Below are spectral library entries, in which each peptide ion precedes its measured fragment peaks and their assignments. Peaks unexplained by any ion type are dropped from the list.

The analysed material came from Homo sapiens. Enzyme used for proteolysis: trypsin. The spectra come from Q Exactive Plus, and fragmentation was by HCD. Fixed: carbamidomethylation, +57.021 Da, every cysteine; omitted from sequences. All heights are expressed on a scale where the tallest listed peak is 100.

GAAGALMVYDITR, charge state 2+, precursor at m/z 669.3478
101.071 35 a2
112.087 9 imm(R-NH3)
129.066 26 b2
136.076 100 imm(Y)
175.119 82 y1
200.103 12 b3
257.123 25 b4
300.167 23 a5
328.160 32 b5
389.247 27 y3
441.243 12 b6
504.281 28 y4
667.337 35 y5
766.411 40 y6
897.453 86 y7
1010.538 59 y8
1081.572 20 y9
1138.578 10 y10
ID confidence: 99%

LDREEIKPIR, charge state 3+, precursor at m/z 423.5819
101.108 2 imm(K)
102.055 3 imm(E)
112.087 2 imm(R-NH3)
175.119 33 y1
193.131 14 y3++
201.123 8 a2
257.179 2 y4++
288.202 7 y2
313.720 3 y5++
347.544 3 y8+++
367.243 3 y3-H2O
368.229 7 y3-NH3
385.255 100 y3
486.267 3 a4
513.349 16 y4
514.263 3 b4
578.326 8 y9++
615.306 13 a5
643.304 59 b5
728.391 12 a6
756.388 21 b6
884.484 3 b7
ID confidence: 99%

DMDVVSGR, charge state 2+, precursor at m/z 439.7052
104.053 9 imm(M)
112.087 7 imm(R-NH3)
158.092 17 y1-NH3
169.097 7 internal VS-H2O
175.119 98 y1
187.107 15 internal VS
215.102 6 internal DV
219.079 100 a2
232.140 7 y2
247.074 31 b2
302.145 13 y3-NH3
319.172 29 y3
362.101 38 b3
401.214 6 y4-NH3
418.240 69 y4
517.309 51 y5
614.321 6 y6-H2O
632.336 99 y6
ID confidence: 99%